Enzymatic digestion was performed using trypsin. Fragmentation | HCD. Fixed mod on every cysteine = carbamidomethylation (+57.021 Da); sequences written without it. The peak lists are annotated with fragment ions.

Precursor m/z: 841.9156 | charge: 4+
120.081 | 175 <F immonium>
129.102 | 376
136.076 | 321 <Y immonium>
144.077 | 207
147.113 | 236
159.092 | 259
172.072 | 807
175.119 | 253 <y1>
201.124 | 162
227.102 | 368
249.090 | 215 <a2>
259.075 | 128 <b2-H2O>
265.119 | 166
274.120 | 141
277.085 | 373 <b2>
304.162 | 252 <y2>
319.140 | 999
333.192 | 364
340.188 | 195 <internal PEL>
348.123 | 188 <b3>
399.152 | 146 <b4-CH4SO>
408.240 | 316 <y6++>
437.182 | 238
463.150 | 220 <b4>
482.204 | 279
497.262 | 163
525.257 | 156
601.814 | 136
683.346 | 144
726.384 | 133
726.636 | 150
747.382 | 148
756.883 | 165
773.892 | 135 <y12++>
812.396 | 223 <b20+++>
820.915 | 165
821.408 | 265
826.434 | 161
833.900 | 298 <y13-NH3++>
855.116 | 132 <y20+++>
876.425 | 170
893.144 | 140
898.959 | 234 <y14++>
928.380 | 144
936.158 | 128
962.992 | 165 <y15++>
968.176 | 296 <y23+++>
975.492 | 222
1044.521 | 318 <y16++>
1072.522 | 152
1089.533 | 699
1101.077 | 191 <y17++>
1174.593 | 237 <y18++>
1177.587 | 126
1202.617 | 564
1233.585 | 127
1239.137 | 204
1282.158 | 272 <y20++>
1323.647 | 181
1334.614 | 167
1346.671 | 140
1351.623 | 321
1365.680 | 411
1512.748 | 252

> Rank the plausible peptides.
M[Oxidation]EADPELSKFLYQLHETEKEDLIREER
Reliability: secure, 99%

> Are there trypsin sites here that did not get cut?
Count: 3. Location: after K9, K19 and R24.

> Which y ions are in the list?
y1, y2, y6, y12, y14, y15, y16, y17, y18, y20 and y23.

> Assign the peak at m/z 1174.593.
m/z 1174.593, ion y18++, the last 18 residues (FLYQLHETEKEDLIREER), charge 2+.

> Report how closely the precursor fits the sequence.
We calculate m/z 841.9146, so the error is +1.2 ppm.